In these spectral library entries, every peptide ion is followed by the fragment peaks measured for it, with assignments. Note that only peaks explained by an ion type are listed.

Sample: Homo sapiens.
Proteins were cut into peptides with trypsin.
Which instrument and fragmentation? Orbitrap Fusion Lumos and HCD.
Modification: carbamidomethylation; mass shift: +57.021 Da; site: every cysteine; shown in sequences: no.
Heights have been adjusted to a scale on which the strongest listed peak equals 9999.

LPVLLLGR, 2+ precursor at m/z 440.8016
571.39 / 9999 "y5"
670.46 / 5976 "y6"
169.13 / 3940 "PV-CO internal"
458.31 / 3540 "y4"
767.51 / 2844 "y7"
197.13 / 2593 "PV internal"
384.26 / 1726 "y7++"
310.21 / 1684 "b3"
345.22 / 1604 "y3"
211.14 / 1590 "b2"
183.15 / 1337 "a2"
232.14 / 633 "y2"
175.12 / 565 "y1"
423.30 / 486 "b4"
328.20 / 443 "y3-NH3"
227.17 / 368 "LL internal"
395.30 / 320 "a4"
185.16 / 287 "VL-CO internal"
213.16 / 285 "VL internal"
215.11 / 254 "y2-NH3"
326.24 / 254 "VLL internal"
199.18 / 242 "LL-CO internal"
158.09 / 167 "y1-NH3"
536.38 / 125 "b5"
554.37 / 110 "y5-NH3"
750.49 / 106 "y7-NH3"
Probability correct: 0.99